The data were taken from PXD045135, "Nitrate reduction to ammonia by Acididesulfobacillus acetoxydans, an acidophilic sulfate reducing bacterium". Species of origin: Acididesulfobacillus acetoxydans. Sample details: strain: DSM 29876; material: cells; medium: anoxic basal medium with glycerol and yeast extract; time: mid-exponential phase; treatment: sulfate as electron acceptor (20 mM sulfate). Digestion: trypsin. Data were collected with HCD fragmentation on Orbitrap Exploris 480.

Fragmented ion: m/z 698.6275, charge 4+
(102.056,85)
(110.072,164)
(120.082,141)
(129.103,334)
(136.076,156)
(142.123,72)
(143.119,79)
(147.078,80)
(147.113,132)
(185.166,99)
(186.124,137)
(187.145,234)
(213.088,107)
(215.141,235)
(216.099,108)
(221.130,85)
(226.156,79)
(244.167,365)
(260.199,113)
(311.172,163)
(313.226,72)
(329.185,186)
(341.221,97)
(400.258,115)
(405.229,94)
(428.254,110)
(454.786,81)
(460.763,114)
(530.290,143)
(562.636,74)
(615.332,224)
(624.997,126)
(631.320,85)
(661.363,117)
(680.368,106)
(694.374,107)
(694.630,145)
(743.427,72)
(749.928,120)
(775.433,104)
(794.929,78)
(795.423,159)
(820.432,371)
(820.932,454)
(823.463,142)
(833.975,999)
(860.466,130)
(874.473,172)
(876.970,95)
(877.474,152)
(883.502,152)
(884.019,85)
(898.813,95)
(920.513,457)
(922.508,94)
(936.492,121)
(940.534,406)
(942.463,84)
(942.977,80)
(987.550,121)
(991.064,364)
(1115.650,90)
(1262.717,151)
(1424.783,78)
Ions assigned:
* 147.113 = y1
* 260.199 = y2
* 823.463 = y7
* 920.513 = y8
* 460.763 = y8++
* 820.432 = y14++
* 942.463 = y16++
* 860.466 = y22+++
* 898.813 = y23+++
* 213.088 = b2
* 454.786 = b8++
* 794.929 = b14++
* 530.290 = b14+++
* 562.636 = b15+++
* 936.492 = b16++
* 129.103 = y1-H2O
* 694.374 = precursor-NH3++++
* 102.056 = imm(E)
* 110.072 = imm(H)
* 120.082 = imm(F)
* 694.630 = precursor-NH3++++ isotope
* 820.932 = y14++ isotope
First choice: PDKKTPKLDELEHGPWPSFVTEIK
P(correct): 90%
Next best: n/a
Calculated monoisotopic mass: 2790.4592 Da; Explained intensity: 35%; Bond coverage: 10 of 23; Protein: Sulfite reductase (NADPH) (DEACI_0668, A0A8S0W6P1); Order taken from the database: K3-L8, D9-E10, L11-G14, S18-E22
Looks chimeric with: ITNVPAHVFKIMELSGLPK [z=3] - b2 215.141, y2 244.167, b3 329.185, b4 428.254, y8 874.473, y10 1115.650, y11 1262.717